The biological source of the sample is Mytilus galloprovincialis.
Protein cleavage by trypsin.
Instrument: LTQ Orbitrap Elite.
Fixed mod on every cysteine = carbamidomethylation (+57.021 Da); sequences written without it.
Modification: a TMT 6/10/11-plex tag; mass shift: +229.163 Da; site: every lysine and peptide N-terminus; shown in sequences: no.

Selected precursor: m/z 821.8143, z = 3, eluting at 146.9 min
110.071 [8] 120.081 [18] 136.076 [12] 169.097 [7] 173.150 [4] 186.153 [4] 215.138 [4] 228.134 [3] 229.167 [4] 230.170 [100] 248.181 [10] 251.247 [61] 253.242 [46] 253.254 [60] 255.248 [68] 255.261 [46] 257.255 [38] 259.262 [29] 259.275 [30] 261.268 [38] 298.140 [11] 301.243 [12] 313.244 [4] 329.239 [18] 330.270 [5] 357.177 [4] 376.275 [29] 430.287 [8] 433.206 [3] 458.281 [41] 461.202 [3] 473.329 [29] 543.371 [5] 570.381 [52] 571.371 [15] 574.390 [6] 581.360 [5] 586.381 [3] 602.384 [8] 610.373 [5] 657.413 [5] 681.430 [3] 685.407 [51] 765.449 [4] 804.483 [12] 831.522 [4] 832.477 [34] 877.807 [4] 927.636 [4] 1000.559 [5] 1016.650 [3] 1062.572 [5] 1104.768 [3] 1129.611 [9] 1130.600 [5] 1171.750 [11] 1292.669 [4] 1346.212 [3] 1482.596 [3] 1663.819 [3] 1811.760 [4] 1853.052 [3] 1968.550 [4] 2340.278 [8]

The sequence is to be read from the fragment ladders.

For the precursor at m/z 821.8143 in charge state 3+, the neutral mass is 2462.421 Da.

We read the y series from the C-terminus, starting from water plus a proton (19.018):
y1 376.275: +357.257 = K(+229.16)
y2 473.329: +97.054 = P
y3 570.381: +97.052 = P
y4 927.636: +357.255 = K(+229.16)
y6 1171.750: +244.114 = a gap, perhaps F + P, or L/I + M
From the last y ion to the intact peptide (MH+): 1291.68 = residues left unassigned

Series: b; read from: N-terminus; start: a proton (1.007):
b1 329.239: +328.232 = V with the terminal +229.16
b2 458.281: +129.042 = E
b3 571.371: +113.090 = L/I
b4 685.407: +114.036 = N
b5 832.477: +147.070 = F
b7 1000.559: +168.082 = a gap, perhaps A + P
b8 1129.611: +129.052 = E
b9 1292.669: +163.058 = Y

That gives VELNF[168.082]EY[244.114]KPPK; these steps do not settle the rest. I and L are not distinguished.

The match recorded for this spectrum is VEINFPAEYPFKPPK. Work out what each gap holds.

The gap of 168.082 is PA, calculated 168.090.
The gap of 244.114 is PF, calculated 244.121.
Total: 2462.418 Da calculated, 2462.421 Da from the precursor.

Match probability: 99%
Peak annotations: 120.08 imm. F, 136.08 imm. Y, 230.17 tag ion, 298.14 internal-PAE, 301.24 a1, 329.24 b1, 357.18 internal-EIN, 376.28 y1, 430.29 a2, 458.28 b2, 461.20 internal-PAEY, 473.33 y2, 543.37 a3, 570.38 y3, 571.37 b3, 586.38 y6^2, 602.38 internal-PFK, 657.41 a4, 685.41 b4, 765.45 internal-YPFK, 804.48 a5, 832.48 b5, 927.64 y4, 1000.56 b7, 1129.61 b8, 1171.75 y6, 1292.67 b9